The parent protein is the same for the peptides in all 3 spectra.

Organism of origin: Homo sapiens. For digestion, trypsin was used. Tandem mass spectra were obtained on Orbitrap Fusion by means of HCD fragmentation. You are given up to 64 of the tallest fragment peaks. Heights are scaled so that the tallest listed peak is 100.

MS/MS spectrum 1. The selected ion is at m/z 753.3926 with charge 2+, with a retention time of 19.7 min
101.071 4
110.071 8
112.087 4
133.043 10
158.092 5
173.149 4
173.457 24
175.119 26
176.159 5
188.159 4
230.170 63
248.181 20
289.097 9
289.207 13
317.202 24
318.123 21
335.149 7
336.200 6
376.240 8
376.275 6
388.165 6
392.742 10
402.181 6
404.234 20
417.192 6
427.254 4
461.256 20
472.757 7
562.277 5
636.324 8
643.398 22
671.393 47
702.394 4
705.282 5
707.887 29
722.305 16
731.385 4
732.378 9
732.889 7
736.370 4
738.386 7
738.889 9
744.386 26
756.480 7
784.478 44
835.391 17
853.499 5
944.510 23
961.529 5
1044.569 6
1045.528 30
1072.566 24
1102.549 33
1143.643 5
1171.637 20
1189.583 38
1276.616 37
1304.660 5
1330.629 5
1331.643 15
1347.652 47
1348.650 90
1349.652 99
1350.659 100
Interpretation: (+229.16)-SSGPILC(+57.02)QVC(+57.02)R
Confidence: 99%
Annotated peaks: Q immonium = 101.07; R-NH3 immonium = 112.09; C(cam) immonium = 133.04; y1-NH3 = 158.09; y1 = 175.12; cleaved tag = 230.17; int C(+57.02)Q = 289.10; a1 = 289.21; b1 = 317.20; y2-NH3 = 318.12; y2 = 335.15; a2 = 376.24; int C(+57.02)QV = 388.17; int LC(+57.02)Q = 402.18; b2 = 404.23; y3-NH3 = 417.19; b3 = 461.26; y4 = 562.28; a5 = 643.40; b5 = 671.39; y5-NH3 = 705.28; y5 = 722.31; prec-H2O++ = 744.39; a6 = 756.48; b6 = 784.48; y6 = 835.39; b7 = 944.51; a8 = 1044.57; y8 = 1045.53; b8 = 1072.57; y9 = 1102.55; a9 = 1143.64; b9 = 1171.64; y10 = 1189.58

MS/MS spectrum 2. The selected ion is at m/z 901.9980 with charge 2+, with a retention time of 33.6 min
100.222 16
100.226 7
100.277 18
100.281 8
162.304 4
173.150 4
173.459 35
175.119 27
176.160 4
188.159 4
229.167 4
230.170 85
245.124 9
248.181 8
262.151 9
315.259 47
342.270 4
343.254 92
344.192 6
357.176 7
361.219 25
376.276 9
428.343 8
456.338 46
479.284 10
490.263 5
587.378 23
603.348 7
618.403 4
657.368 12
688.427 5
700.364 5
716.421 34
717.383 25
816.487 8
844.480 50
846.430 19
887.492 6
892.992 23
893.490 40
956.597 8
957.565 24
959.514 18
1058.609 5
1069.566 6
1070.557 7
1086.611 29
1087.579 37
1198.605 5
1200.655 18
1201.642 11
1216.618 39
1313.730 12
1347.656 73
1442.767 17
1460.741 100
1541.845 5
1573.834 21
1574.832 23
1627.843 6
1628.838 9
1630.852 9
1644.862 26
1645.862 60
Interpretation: (+229.16)-IIMEQIENLEVSR
Confidence: 99%
Annotated peaks: y1 = 175.12; cleaved tag = 230.17; y2-NH3 = 245.12; y2 = 262.15; a1 = 315.26; b1 = 343.25; y3-NH3 = 344.19; int IEN = 357.18; y3 = 361.22; a2 = 428.34; b2 = 456.34; y4 = 490.26; b3 = 587.38; y5 = 603.35; a4 = 688.43; y6-NH3 = 700.36; b4 = 716.42; y6 = 717.38; a5 = 816.49; b5 = 844.48; y7 = 846.43; prec-H2O++ = 892.99; prec-NH3++ = 893.49; b6 = 957.57; y8 = 959.51; a7 = 1058.61; y9-NH3 = 1070.56; b7 = 1086.61; y9 = 1087.58; y10-H2O = 1198.61; b8 = 1200.66; y10 = 1216.62; b9 = 1313.73; y11 = 1347.66; b10 = 1442.77; y12 = 1460.74; b11 = 1541.85

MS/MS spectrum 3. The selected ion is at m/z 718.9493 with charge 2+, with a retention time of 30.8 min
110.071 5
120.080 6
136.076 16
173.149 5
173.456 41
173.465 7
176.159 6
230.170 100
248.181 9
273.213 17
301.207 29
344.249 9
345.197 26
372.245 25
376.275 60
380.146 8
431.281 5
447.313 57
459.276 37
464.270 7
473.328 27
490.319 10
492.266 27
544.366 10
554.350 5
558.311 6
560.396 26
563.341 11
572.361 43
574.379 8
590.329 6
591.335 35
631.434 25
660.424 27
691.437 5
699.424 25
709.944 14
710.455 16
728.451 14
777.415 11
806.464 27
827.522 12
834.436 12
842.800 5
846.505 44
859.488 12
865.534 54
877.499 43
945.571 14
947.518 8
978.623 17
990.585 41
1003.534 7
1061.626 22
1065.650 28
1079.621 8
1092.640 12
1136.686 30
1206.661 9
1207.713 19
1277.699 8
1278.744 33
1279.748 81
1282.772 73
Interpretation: (+229.16)-AASLFSAIAK(+229.16)
Confidence: 99%
Annotated peaks: F immonium = 120.08; cleaved tag = 230.17; a1 = 273.21; b1 = 301.21; a2 = 344.25; b2 = 372.25; y1 = 376.28; a3 = 431.28; y2 = 447.31; b3 = 459.28; a4 = 544.37; b4-H2O = 554.35; y3 = 560.40; b4 = 572.36; y4 = 631.43; prec-H2O++ = 709.94; b6 = 806.46; b7-H2O = 859.49; y6 = 865.53; b7 = 877.50; y7 = 978.62; b8 = 990.59; b9 = 1061.63; y8 = 1065.65; y9 = 1136.69
Looks chimeric with: (+229.16)-DFVWGLNK(+229.16) [z=2] - y2 = 490.32; b2 = 492.27; b3 = 591.34; y4 = 660.42; b4 = 777.42; b5 = 834.44; y5 = 846.51; y6 = 945.57; b6 = 947.52; y7 = 1092.64

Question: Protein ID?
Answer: Tripartite motif-containing protein 42 (TRIM42, Q8IWZ5).

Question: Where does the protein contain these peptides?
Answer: SSGPILCQVCR (232-242), AASLFSAIAK (334-343), IIMEQIENLEVSR (393-405).

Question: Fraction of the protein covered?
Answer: Covered residues: 34/723 (5%).